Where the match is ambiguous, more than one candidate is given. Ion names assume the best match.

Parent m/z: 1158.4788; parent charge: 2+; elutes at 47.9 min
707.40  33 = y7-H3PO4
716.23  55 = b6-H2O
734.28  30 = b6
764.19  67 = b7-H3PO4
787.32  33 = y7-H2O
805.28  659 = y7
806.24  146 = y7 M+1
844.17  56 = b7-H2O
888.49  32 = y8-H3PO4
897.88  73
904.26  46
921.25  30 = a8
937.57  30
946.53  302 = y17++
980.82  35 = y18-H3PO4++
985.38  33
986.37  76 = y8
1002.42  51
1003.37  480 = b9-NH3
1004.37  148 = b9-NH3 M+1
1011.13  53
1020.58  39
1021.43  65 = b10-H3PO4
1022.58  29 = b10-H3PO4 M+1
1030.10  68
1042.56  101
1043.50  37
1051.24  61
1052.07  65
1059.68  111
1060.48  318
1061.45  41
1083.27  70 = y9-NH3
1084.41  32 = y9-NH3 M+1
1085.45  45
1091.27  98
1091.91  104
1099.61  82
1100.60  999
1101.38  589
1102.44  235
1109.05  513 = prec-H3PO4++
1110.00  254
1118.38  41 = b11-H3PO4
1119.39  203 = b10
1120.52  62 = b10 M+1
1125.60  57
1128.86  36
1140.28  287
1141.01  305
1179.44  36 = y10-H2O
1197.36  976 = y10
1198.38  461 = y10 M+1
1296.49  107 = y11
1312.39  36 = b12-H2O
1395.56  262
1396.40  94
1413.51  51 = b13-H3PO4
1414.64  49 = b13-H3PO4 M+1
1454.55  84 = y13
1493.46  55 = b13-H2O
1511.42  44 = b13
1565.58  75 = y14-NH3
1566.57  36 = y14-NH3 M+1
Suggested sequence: EKS[Phospho]PPDQSAVPNT[Phospho]PPST[Phospho]PVK, probability 65%; EKS[Phospho]PPDQSAVPNT[Phospho]PPS[Phospho]TPVK, probability 30%
Taxon: Mus musculus

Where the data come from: Sampled organism(s): Mus musculus. Protease: trypsin. The peptide ions were fragmented by CID; the mass spectrometer was LTQ Orbitrap Elite. Fragments were measured at unit resolution, so match them within 0.5 m/z.